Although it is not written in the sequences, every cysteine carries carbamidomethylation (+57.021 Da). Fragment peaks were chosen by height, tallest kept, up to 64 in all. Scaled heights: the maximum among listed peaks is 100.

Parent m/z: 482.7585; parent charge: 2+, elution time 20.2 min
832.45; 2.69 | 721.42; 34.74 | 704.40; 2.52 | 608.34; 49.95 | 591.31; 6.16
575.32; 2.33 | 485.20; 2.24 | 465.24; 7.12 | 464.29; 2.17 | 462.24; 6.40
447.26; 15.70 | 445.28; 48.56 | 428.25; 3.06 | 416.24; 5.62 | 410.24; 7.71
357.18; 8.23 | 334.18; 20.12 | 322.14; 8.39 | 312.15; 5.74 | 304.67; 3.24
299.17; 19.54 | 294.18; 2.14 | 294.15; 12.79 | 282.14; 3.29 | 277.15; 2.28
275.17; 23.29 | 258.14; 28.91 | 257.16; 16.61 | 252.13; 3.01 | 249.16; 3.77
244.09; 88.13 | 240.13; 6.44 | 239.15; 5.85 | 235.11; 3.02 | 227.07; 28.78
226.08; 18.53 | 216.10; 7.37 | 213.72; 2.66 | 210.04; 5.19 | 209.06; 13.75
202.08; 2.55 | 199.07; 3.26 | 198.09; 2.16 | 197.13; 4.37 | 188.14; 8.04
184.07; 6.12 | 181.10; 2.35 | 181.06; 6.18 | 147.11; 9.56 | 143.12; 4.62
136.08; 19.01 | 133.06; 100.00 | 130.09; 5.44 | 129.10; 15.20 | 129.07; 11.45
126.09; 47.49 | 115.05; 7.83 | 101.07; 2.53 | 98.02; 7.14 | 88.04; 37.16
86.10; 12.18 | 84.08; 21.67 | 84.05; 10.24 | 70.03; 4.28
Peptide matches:
1. DQLYK[+42.0106]QK	high
Mass error: -0.1 ppm
Cleavages seen: 5 of 6
Precursor neutral mass: 963.502 Da
Specificity: one end was not made by the enzyme
Stretches of unproven order: D1-Q2
Explained peaks:
84.05 immonium Q-NH3
84.08 immonium K-NH3
86.10 immonium L/I
88.04 a1+
101.07 immonium Q
126.09 immonium K(ac)-NH3
129.10 y1-H2O+
130.09 y1-NH3+
136.08 immonium Y
143.12 immonium K(ac)
147.11 y1+
216.10 a2+
226.08 b2-H2O+
227.07 b2-NH3+
244.09 b2+
249.16 LY-CO internal
257.16 y2-H2O+
258.14 y2-NH3+
275.17 y2+
277.15 LY internal
299.17 K[+42.0106]Q internal
304.67 y4++
334.18 YK[+42.0106] internal
357.18 b3+
428.25 y3-NH3+
445.28 y3+
447.26 LYK[+42.0106] internal
462.24 YK[+42.0106]Q internal
575.32 QLYK[+42.0106] internal
591.31 y4-NH3+
608.34 y4+
704.40 y5-NH3+
721.42 y5+
832.45 y6-NH3+

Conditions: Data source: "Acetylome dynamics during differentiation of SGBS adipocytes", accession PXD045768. Sampled organism(s): Homo sapiens. Sample conditions: strain: SGBS; material: differentiating adipocytes (cells); treatment: adipogenic differentiation; extract: acetyl-lysine immunoaffinity enriched peptides. The digest was prepared with trypsin. For these measurements the instrument was Q Exactive HF.